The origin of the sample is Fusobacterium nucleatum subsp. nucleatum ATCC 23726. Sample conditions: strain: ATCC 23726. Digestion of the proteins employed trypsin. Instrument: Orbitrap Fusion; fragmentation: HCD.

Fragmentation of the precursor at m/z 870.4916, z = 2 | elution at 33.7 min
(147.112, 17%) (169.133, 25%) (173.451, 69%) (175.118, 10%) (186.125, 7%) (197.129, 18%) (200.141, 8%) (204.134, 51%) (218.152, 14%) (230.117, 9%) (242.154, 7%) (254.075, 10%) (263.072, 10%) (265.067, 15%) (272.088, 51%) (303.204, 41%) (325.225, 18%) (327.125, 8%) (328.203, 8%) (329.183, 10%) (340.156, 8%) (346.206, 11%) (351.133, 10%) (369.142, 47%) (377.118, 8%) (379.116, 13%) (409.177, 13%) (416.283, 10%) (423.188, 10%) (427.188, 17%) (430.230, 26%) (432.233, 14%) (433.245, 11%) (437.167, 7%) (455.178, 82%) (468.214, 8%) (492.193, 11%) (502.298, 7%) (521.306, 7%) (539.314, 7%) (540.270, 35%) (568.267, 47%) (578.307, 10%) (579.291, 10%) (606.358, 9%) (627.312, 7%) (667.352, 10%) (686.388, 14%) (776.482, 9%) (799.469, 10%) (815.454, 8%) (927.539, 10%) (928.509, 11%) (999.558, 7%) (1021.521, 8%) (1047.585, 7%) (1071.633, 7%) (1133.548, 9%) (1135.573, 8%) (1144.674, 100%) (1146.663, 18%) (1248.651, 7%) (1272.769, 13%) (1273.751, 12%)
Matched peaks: y1 = 147.112, y2-H2O = 200.141, y2 = 218.152, b2-H2O = 254.075, b2 = 272.088, int PVK = 325.225, y3-NH3 = 329.183, y3 = 346.206, b3-H2O = 351.133, b3 = 369.142, b4 = 468.214, y5 = 606.358, b10 = 1021.521, y11 = 1144.674, y12 = 1272.769
Putative peptide: [+42.0106]-DNPVKPSLAGLFIQAK
Est. probability: 85%
Molecular formula: C80H130N20O23
Theoretical neutral mass: 1738.9618 Da
Precursor mass error: +3.9 ppm
Intensity explained: 30%
Bonds covered: 9 of 15
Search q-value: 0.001
Neutral mass: 1738.969 Da